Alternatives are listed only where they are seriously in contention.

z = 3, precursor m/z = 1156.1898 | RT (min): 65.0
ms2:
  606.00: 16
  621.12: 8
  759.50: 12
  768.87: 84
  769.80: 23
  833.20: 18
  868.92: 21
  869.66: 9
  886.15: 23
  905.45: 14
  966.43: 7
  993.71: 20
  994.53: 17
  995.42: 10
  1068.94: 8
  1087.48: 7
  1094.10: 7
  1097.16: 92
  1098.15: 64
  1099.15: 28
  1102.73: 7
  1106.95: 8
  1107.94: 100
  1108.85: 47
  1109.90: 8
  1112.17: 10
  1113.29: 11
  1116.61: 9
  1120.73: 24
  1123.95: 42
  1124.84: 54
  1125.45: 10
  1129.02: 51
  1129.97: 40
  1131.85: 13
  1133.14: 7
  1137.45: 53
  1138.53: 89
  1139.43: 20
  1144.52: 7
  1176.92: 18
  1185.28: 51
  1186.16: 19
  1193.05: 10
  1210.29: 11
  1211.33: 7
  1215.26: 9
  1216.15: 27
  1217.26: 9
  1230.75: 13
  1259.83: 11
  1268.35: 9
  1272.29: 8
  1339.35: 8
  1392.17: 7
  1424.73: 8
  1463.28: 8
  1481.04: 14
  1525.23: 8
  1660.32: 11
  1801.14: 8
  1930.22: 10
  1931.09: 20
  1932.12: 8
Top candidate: IC(cam)MSESQDGGQTWSYAEPTQLPNPNSGIDGVK
P(correct): 85%
Close rivals: none of these, probability 15%
Modified residues: carbamidomethylation on C2 | Chemical formula: C146H224N40O54S2 | Monoisotopic mass: 3465.5453 Da | Bond coverage: 13 of 31 | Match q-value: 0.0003 | Measured neutral mass: 3465.548 Da | Stretches of unproven order: I1-E5, S6-Q11, S14-Y15, P18-Q20, P22-N23, N25-I28, D29-V31
Peak annotations: 1097.16 (y11), 768.87 (y15 2+), 1098.15 (y11 13C), 1137.45 (y21 2+), 1185.28 (b21 2+), 1129.02 (b20 2+), 886.15 (y9), 868.92 (y17 2+), 993.71 (y19 2+), 833.20 (y16 2+), 1660.32 (b31 2+), 1210.29 (y12), 1193.05 (b11 or y22-NH3 2+), 621.12 (b5), 1339.35 (b24 2+), 1463.28 (b13-NH3), 1525.23 (b28 2+), 1211.33 (y12 13C), 1087.48 (y20 2+)

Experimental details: The protease here was trypsin. Fragmentation: CID. Fragments were measured at unit resolution, so match them within 0.5 m/z.